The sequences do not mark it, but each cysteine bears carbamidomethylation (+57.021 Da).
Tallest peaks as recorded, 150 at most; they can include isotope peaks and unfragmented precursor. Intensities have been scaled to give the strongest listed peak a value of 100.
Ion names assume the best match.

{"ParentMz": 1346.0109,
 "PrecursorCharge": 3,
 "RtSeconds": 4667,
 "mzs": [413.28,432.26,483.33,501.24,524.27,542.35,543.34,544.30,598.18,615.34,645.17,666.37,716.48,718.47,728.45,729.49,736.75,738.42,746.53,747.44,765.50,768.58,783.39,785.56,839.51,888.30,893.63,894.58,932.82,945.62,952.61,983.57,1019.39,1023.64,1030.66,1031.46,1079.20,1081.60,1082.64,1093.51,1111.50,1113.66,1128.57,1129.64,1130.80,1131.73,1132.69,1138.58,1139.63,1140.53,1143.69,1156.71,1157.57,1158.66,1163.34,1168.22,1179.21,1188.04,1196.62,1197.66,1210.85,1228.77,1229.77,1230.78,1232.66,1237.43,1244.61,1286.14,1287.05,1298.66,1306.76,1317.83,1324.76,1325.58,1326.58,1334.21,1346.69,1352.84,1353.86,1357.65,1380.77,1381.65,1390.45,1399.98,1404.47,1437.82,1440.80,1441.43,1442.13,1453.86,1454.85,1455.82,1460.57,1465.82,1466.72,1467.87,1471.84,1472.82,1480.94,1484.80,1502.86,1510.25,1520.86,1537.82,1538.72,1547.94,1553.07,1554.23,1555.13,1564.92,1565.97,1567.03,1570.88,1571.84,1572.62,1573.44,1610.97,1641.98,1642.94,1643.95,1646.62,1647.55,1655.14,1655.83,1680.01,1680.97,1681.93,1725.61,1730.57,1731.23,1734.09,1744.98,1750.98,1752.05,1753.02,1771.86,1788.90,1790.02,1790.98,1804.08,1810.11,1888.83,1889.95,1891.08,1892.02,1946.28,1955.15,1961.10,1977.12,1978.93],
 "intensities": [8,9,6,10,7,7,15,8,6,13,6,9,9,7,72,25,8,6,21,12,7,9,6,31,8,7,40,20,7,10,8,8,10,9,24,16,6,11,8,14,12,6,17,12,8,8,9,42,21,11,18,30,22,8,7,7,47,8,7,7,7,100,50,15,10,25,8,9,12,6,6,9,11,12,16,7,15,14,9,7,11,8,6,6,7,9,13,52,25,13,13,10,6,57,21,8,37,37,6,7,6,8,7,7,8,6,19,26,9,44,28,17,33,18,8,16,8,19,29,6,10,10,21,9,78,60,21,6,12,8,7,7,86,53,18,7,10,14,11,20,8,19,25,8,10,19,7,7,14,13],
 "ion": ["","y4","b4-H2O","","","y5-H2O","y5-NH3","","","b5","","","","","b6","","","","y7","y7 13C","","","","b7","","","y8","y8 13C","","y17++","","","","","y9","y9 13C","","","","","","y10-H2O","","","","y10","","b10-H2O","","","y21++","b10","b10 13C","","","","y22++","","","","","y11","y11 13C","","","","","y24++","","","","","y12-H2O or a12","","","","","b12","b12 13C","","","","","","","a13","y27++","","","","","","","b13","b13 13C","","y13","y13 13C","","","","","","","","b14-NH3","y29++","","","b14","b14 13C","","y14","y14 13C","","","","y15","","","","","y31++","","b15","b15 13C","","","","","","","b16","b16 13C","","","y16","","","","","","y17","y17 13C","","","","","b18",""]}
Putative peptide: [Gln->pyro-Glu]-QLEFNLGFSHPVIVDAPEGITFAVENPTHFSVQGIDK
Confidence in the match: 99%
Other possibilities: nothing close
Chemical formula: C186H275N45O56 | Mass error: +1.3 ppm | Matched intensity: 55% | Backbone bonds with an ion: 22 of 36 | Protein's organism: Cutibacterium granulosum | Stretches of unproven order: Q1-N5, S9-H10, P11-V12, P17-E18, G19-I20, E25-N26, S31-Q33, G34-K37

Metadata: Species sampled: Cutibacterium granulosum DSM 20700. Protein digestion was performed with trypsin. Instrument: Orbitrap Fusion Lumos (fragmentation by CID). MS2 resolution: low (0.5 m/z tolerance).